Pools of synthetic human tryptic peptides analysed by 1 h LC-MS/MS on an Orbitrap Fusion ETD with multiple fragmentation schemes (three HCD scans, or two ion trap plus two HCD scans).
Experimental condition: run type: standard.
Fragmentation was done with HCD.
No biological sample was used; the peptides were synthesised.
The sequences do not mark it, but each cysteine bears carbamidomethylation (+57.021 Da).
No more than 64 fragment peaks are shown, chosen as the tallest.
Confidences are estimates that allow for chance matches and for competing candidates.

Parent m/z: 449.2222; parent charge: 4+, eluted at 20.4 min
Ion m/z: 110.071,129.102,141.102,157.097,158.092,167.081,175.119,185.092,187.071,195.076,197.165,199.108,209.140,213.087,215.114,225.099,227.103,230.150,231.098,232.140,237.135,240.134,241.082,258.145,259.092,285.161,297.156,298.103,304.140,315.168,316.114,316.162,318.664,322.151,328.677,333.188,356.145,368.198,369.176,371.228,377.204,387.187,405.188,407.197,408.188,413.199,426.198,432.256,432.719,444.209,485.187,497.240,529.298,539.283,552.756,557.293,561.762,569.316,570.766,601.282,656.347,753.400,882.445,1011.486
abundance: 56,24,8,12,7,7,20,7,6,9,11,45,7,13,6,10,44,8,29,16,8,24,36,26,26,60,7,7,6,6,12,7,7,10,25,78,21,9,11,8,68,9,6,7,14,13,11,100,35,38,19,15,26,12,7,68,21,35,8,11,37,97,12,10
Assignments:
| m/z | ion |
|---|---|
| 175.119 | y1 |
| 232.140 | y2 |
| 333.188 | y3 |
| 432.256 | y4 |
| 569.316 | y5 |
| 285.161 | y5^2+ |
| 656.347 | y6 |
| 328.677 | y6^2+ |
| 753.400 | y7 |
| 377.204 | y7^2+ |
| 882.445 | y8 |
| 1011.486 | y9 |
| 570.766 | y10^2+ |
| 413.199 | y11^3+ |
| 258.145 | b2 |
| 387.187 | b3 |
| 444.209 | b4 |
| 557.293 | b5 |
| 158.092 | y1-NH3 |
| 215.114 | y2-NH3 |
| 316.162 | y3-NH3 |
| 368.198 | y7-H2O^2+ |
| 432.719 | y8-H2O^2+ |
| 497.240 | y9-H2O^2+ |
| 561.762 | y10-H2O^2+ |
| 240.134 | b2-H2O |
| 369.176 | b3-H2O |
| 185.092 | b3-H2O^2+ |
| 426.198 | b4-H2O |
| 539.283 | b5-H2O |
| 230.150 | a2 |
| 529.298 | a5 |
| 187.071 | int EG |
| 199.108 | int PE-CO |
| 209.140 | int HV-CO |
| 225.099 | int SH |
| 227.103 | int PE |
| 231.098 | int EE-CO |
| 237.135 | int HV |
| 241.082 | int EE-H2O |
| 259.092 | int EE |
| 298.103 | int EEG-H2O |
| 304.140 | int PSH-H2O |
| 316.114 | int EEG |
| 322.151 | int PSH |
| 356.145 | int PEE |
| 485.187 | int PEEE |
| 110.071 | immonium H |
Best candidate: KEEGLPEEEPSHVTGR (99%)
Calculated monoisotopic mass: 1792.8592 Da
Precursor mass error: +0.3 ppm
Bond coverage: 14 of 15
Residues the ladder does not order: K1-E2